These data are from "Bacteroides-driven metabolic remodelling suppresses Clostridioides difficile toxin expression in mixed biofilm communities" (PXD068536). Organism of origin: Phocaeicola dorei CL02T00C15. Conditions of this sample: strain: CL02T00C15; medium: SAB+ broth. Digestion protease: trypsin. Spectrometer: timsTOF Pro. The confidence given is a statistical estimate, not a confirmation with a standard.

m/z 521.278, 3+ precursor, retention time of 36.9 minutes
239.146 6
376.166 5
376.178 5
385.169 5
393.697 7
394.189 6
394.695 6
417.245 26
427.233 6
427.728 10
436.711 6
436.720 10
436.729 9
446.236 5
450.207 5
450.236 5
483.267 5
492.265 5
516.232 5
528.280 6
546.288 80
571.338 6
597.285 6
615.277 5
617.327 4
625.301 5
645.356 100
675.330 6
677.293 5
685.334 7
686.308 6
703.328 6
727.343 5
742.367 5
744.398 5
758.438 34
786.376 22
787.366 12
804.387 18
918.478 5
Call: QKYPN[+0.9840]ATIVEIER
Estimated probability: 80%
Identified fragments:
| m/z | ion |
|---|---|
| 385.169 | internal-PN[+0.9840]AT |
| 393.697 | b7-H2O++ |
| 394.189 | b7-NH3++ |
| 417.245 | y3 |
| 450.236 | b8-H2O++ |
| 528.280 | y4-H2O |
| 546.288 | y4 |
| 615.277 | b5-NH3 |
| 645.356 | y5 |
| 685.334 | b6-H2O |
| 686.308 | b6-NH3 |
| 758.438 | y6 |
| 786.376 | b7-H2O |
| 787.366 | b7-NH3 |
| 804.387 | b7 |